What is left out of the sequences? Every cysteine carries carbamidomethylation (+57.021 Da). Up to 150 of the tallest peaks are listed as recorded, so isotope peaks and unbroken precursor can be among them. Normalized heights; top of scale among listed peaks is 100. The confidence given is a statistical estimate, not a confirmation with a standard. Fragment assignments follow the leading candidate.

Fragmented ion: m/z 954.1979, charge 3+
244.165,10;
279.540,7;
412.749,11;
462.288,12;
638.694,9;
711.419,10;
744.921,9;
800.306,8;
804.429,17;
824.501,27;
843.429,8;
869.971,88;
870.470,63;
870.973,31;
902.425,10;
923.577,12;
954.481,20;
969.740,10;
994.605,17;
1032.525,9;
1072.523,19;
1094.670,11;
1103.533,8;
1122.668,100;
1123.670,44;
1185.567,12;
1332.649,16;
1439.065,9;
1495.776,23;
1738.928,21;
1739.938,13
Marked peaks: 244.165 y2 | 1072.523 y10 | 1332.649 y12 | 1738.928 y16 | 869.971 y16^2 | 711.419 b7 | 824.501 b8 | 412.749 b8^2 | 923.577 b9 | 462.288 b9^2 | 994.605 b10 | 1122.668 b11 | 1094.670 a11 | 870.470 y16^2+i | 870.973 y16^2+2i | 1123.670 b11+i | 1739.938 y16+i
Shortlist:
* RLDLAAALVAQPPVLFLDEPTTGLDPK (0.90)
Elemental formula: C131H214N32O39; Matched intensity: 76%; Backbone bonds with an ion: 8 of 26; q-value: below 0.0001; Protein: Daunorubicin/doxorubicin resistance ATP-binding protein DrrA (drrA1, A0A0D8FWB1); Residues: 144-170; Taxon: Ferrimicrobium acidiphilum

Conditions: The analysed material came from Ferrimicrobium acidiphilum DSM 19497. The study asks which respiratory proteins let the acidophilic actinobacterium Ferrimicrobium acidiphilum oxidise extracellular ferrous iron, combining in situ absorbance kinetics on intact cells with genomic and proteomic analysis. For the proteome, a single cell pellet was digested and fractionated offline into 12 fractions, each analysed by LC-MS/MS. Conditions of this sample: strain: DSM 19497; material: cells. Digestion protease: trypsin. Fragment spectra were generated by HCD and measured on Orbitrap Fusion.